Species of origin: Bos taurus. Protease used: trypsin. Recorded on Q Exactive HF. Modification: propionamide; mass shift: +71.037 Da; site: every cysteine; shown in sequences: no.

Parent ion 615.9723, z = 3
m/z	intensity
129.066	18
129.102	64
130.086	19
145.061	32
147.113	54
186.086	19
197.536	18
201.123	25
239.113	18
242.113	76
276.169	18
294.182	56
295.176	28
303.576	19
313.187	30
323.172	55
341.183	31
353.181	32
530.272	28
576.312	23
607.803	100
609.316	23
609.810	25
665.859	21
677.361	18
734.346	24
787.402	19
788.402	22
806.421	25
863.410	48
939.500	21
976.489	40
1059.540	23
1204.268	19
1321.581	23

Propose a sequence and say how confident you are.
SGQGDALASGPVETGPM[+15.9949]KK
Probability correct: 99%
Could also be: -

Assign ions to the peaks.
internal SGP at 242.113 | y1-H2O at 129.102 | y1 at 147.113 | b2 at 145.061 | internal SGPV at 341.183 | y10++ at 530.272 | y7 at 806.421 | y5 at 576.312 | y10 at 1059.540 | y12++ at 609.316 | y7-H2O at 788.402 | y13++ at 665.859 | y1-NH3 at 130.086 | y16++ at 787.402 | y6 at 677.361

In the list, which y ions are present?
y1, y5, y6, y7, y10, y12, y13 and y16.

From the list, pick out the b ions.
b2.

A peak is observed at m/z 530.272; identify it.
mz=530.272; ion=y10++; description=the last 10 residues (GPVETGPMKK), charge 2+